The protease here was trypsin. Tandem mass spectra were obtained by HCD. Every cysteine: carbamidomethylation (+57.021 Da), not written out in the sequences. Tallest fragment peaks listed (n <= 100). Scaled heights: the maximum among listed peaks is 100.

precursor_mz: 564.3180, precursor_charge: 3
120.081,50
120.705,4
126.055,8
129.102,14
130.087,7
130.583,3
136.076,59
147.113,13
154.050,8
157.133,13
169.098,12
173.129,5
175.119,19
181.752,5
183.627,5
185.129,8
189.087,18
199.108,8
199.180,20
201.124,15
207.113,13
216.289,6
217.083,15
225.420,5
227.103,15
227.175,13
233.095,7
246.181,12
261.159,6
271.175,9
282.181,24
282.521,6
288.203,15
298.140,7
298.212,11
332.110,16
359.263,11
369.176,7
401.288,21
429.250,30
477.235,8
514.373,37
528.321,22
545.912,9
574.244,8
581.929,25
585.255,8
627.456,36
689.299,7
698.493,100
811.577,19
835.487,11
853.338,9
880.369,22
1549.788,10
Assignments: 136.076 imm(Y); 157.133 int. IA-CO; 175.119 y1; 185.129 int. IA; 189.087 a2; 199.180 int. LL-CO; 217.083 b2; 227.175 int. LL; 271.175 y2-NH3; 288.203 y2; 298.212 int. IAL; 332.110 b3; 401.288 y3; 514.373 y4; 585.255 b6-H2O; 627.456 y5; 698.493 y6; 811.577 y7; 880.369 b8
Top candidate: SEDLTGNYIALLILR
Confidence: 0.99
Modifications: none
Elemental formula: C76H127N19O24
Theoretical neutral mass: 1689.9301 Da
Error: +1.2 ppm
Bond coverage: 9 of 14
Residues whose order the peaks leave open: S1-E2, L4-Y8